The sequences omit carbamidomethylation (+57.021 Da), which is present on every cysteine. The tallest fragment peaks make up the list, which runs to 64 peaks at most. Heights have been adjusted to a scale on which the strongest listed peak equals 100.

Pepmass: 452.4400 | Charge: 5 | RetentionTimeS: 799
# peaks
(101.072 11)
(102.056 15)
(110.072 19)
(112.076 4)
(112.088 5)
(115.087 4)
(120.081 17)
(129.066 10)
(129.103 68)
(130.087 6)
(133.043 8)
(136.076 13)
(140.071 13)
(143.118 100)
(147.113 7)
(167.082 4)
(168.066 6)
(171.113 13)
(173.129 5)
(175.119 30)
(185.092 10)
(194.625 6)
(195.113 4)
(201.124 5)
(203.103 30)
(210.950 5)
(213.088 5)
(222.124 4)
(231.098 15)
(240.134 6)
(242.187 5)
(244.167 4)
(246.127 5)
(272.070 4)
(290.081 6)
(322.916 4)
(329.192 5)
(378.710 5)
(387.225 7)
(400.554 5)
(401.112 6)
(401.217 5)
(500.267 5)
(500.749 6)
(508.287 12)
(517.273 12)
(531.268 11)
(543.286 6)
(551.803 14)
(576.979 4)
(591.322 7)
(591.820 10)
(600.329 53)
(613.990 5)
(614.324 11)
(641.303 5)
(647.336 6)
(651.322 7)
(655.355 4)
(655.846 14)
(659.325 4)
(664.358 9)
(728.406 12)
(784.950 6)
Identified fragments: 175.119 (y1+ +R), 194.625 (y3++ +GR), 130.087 (y3+++), 387.225 (y6++ +QKE), 508.287 (y8++ +LE), 551.803 (y9++ +S), 600.329 (y10++ +P), 400.554 (y10+++), 664.358 (y11++ +Q), 728.406 (y12++ +K), 784.950 (y13++ +L), 576.979 (y14+++ +C), 171.113 (b2+ +GI), 378.710 (y6-NH3++), 543.286 (y9-NH3++), 591.322 (y10-H2O++), 591.820 (y10-NH3++), 655.355 (y11-H2O++), 655.846 (y11-NH3++), 143.118 (a2+), 244.167 (a3+), 167.082 (int PS-H2O), 173.129 (int SL-CO), 185.092 (int PS), 201.124 (int SL), 203.103 (int TE-CO), 213.088 (int TE-H2O), 231.098 (int TE), 242.187 (int LK), 272.070 (int EC-H2O), 290.081 (int EC), 101.072 (immonium Q), 102.056 (immonium E), 112.088 (immonium R-NH3), 133.043 (immonium C(cam))
Candidate peptides:
1. GITEECLKQPSLEQKEGRR 90%
Formula: C93H160N30O33S
Calculated monoisotopic mass: 2257.1485 Da
Mass error: +6.7 ppm
Taxon: Homo sapiens
Observed mass: 2257.164 Da
Order taken from the database: G1-I2, T3-E5, L12-E13, Q14-E16, G17-R18

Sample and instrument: Sample: Homo sapiens. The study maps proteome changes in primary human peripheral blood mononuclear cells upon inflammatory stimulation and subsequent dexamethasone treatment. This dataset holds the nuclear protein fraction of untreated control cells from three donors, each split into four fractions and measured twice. The sample: material: peripheral blood mononuclear cells; treatment: untreated control; extract: nuclear proteins; method: Q Exactive LC-MS/MS. Cleavage enzyme: trypsin. MS/MS fragmentation: HCD.